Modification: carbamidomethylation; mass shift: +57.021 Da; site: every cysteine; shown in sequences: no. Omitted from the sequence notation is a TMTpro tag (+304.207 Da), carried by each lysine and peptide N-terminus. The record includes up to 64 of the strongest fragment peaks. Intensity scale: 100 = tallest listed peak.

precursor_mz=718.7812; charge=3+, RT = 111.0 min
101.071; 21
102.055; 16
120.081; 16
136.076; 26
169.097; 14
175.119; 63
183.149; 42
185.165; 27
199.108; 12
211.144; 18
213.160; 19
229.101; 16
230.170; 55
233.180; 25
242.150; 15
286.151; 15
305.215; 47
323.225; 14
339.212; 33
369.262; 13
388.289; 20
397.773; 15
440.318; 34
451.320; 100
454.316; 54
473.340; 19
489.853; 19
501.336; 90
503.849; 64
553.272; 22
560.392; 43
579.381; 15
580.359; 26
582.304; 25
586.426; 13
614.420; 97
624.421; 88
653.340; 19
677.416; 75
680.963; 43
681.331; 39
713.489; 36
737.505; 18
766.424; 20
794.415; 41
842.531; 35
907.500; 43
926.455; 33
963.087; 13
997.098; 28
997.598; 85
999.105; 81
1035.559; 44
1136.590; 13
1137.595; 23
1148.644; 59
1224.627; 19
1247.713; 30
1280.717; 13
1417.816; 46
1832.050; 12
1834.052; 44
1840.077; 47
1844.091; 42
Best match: KGLVLQLIQSYQR
Reliability: 0.99
Modifications: only the fixed ones | Calculated mass: 2153.3182 Da | Mass error: +1.7 ppm | Intensity explained: 36% | Bonds covered: 10 of 12 | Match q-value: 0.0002 | Source protein: Sentrin-specific protease 3 (SENP3, Q9H4L4) | Protein's organism: Homo sapiens | Measured neutral mass: 2153.322 Da | Order taken from the database: S10-Q12
Assigned peaks:
101.071; 21 (imm(Q))
102.055; 16 (unassigned)
120.081; 16 (unassigned)
136.076; 26 (imm(Y))
169.097; 14 (unassigned)
175.119; 63 (y1)
183.149; 42 (unassigned)
185.165; 27 (unassigned)
199.108; 12 (unassigned)
211.144; 18 (unassigned)
213.160; 19 (unassigned)
229.101; 16 (unassigned)
230.170; 55 (unassigned)
233.180; 25 (unassigned)
242.150; 15 (unassigned)
286.151; 15 (y2-NH3)
305.215; 47 (cleaved tag)
323.225; 14 (unassigned)
339.212; 33 (unassigned)
369.262; 13 (b1^2+)
388.289; 20 (unassigned)
397.773; 15 (b2^2+)
440.318; 34 (unassigned)
451.320; 100 (unassigned)
454.316; 54 (b3^2+)
473.340; 19 (unassigned)
489.853; 19 (unassigned)
501.336; 90 (unassigned)
503.849; 64 (b4^2+)
553.272; 22 (y4)
560.392; 43 (b5^2+)
579.381; 15 (unassigned)
580.359; 26 (unassigned)
582.304; 25 (unassigned)
586.426; 13 (unassigned)
614.420; 97 (unassigned)
624.421; 88 (b6^2+)
653.340; 19 (unassigned)
677.416; 75 (unassigned)
680.963; 43 (b7^2+)
681.331; 39 (y5)
713.489; 36 (unassigned)
737.505; 18 (unassigned)
766.424; 20 (unassigned)
794.415; 41 (y6)
842.531; 35 (unassigned)
907.500; 43 (y7)
926.455; 33 (unassigned)
963.087; 13 (unassigned)
997.098; 28 (unassigned)
997.598; 85 (unassigned)
999.105; 81 (unassigned)
1035.559; 44 (y8)
1136.590; 13 (unassigned)
1137.595; 23 (unassigned)
1148.644; 59 (y9)
1224.627; 19 (unassigned)
1247.713; 30 (y10)
1280.717; 13 (unassigned)
1417.816; 46 (y12)
1832.050; 12 (unassigned)
1834.052; 44 (unassigned)
1840.077; 47 (unassigned)
1844.091; 42 (unassigned)

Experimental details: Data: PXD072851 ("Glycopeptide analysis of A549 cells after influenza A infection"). Cells lysed in strong lysis buffer, trypsin digestion, TMT labelling, glycopeptide enrichment with phenylboronic acid beads (glyco proteome), off-line pre-fractionation, nano-LC-MS/MS on Orbitrap (Q Exactive Plus / Exploris 480). Recorded for this sample: organism: Homo sapiens; influenza A virus; strain: A549; material: cells; fraction: F13. Proteolysis was carried out with trypsin. Fragmented by HCD.